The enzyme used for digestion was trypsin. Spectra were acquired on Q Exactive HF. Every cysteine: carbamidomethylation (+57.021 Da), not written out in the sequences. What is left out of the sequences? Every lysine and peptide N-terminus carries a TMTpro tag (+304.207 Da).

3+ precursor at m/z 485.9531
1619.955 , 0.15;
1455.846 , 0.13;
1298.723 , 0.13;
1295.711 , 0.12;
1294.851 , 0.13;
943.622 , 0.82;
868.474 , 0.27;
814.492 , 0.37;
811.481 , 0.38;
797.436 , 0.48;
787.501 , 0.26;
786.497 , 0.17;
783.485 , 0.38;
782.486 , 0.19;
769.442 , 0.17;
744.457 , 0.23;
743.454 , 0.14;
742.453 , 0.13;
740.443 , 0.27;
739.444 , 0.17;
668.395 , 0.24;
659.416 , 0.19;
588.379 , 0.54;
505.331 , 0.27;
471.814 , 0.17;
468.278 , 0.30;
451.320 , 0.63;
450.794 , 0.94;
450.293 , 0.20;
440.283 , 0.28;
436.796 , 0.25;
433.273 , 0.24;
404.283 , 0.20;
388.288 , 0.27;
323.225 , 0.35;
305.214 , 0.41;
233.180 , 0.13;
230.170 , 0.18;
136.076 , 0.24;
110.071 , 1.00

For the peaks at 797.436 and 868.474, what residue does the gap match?
For a gap of 71.038, the match is alanine (A), with residue mass 71.037.

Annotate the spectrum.
451.320,y1
588.379,y2
659.416,y3
404.283,b1
505.331,b2
668.395,b3
797.436,b4
868.474,b5
769.442,a4
1455.846,precursor
110.071,immonium H
136.076,immonium Y
305.214,whole tag

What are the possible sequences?
VTYEAHK (secure)

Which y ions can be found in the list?
y1, y2 and y3.

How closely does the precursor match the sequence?
m/z (calc) = 485.9532; error = -0.3 ppm.

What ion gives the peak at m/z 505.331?
The ion b2 accounts for m/z 505.331: the first 2 residues (VT), charge 1+.

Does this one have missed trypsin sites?
Missed cleavages: none.